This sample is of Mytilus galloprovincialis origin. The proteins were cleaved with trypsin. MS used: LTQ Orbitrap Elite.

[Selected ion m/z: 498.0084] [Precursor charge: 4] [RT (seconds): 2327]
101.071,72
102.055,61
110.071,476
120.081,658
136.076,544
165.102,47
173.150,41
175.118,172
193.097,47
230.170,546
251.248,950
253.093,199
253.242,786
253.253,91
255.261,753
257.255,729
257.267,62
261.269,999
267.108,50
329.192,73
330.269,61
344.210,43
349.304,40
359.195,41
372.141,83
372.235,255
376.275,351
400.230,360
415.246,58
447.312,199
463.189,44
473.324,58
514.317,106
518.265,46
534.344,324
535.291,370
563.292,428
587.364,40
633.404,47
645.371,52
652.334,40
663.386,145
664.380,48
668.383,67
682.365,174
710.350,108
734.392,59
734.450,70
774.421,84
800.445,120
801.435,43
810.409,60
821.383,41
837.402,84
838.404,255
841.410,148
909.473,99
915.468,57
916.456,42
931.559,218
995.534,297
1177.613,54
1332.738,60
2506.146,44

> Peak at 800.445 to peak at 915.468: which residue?
Observed difference: 115.023. Matching residue: aspartate (D). Residue mass: 115.027.

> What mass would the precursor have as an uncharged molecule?
The neutral mass is 1988.004 Da, from (m/z − 1.00728) × 4.

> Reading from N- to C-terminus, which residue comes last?
Lysine (K).

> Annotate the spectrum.
376.275 y1 | 447.312 y2 | 534.344 y3 | 663.386 y4 | 800.445 y5 | 915.468 y6 | 329.192 b3 | 165.102 b3++ | 400.230 b4 | 563.292 b5 | 645.371 y4-H2O | 372.235 a4 | 101.071 immonium Q | 102.055 immonium E | 110.071 immonium H | 120.081 immonium F | 136.076 immonium Y | 230.170 intact tag

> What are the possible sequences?
RATAYFQVHDHESAK(+229.16)
Estimated probability: 99%

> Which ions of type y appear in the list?
y1, y2, y3, y4, y5 and y6.

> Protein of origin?
FK506-binding protein 4/5 (MGAL_10B038088, A0A8B6G5C9), residues 20 to 34.

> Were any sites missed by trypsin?
Missed cleavage count: 1; located after R1.

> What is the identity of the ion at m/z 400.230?
For m/z 400.230, the assignment is b4: the first 4 residues (RATA), charge 1+.